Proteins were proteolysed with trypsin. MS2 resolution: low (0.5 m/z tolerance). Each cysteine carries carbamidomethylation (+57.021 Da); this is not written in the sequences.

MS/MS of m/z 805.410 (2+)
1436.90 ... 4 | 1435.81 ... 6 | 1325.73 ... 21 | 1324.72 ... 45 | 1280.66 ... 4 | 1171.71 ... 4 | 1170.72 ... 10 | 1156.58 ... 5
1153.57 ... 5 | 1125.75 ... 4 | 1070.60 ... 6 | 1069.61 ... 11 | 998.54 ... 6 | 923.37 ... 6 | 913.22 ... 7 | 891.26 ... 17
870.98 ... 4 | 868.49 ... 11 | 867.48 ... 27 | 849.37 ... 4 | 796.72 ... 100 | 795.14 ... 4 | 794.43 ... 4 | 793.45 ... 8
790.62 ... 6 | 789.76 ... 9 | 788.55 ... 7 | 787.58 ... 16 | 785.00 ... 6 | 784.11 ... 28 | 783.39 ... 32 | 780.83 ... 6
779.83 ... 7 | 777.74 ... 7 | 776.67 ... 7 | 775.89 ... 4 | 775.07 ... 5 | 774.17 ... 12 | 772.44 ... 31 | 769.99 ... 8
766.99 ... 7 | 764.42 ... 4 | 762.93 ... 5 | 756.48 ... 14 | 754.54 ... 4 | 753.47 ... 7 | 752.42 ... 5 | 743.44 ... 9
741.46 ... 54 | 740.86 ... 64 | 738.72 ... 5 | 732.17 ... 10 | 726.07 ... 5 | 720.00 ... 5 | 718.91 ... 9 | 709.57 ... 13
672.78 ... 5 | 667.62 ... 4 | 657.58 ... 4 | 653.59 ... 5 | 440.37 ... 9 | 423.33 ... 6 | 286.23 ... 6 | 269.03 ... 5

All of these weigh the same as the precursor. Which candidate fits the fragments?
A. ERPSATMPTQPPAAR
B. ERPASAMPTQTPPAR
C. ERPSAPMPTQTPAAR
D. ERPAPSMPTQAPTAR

ERPASAMPTQTPPAR, option B. A count of matched b and y ions gives 5 for A, 12 for B, 5 for C and 5 for D.

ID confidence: near certain, 99%
Identified fragments:
m/z 286.23: b2
m/z 423.33: y4-NH3
m/z 440.37: y4
m/z 709.57: b14-H2O++
m/z 732.17: y14-H2O++
m/z 740.86: y14++
m/z 743.44: b7
m/z 752.42: y7-H2O
m/z 753.47: y7-NH3
m/z 754.54: y7-NH3 M+1
m/z 796.72: parent-H2O++
m/z 867.48: y8
m/z 868.49: y8 M+1
m/z 998.54: y9
m/z 1069.61: y10 or b10
m/z 1153.57: b11-NH3
m/z 1156.58: y11
m/z 1170.72: b11
m/z 1171.71: b11 M+1
m/z 1324.72: y13
m/z 1325.73: y13 M+1
m/z 1435.81: b14
m/z 1436.90: b14 M+1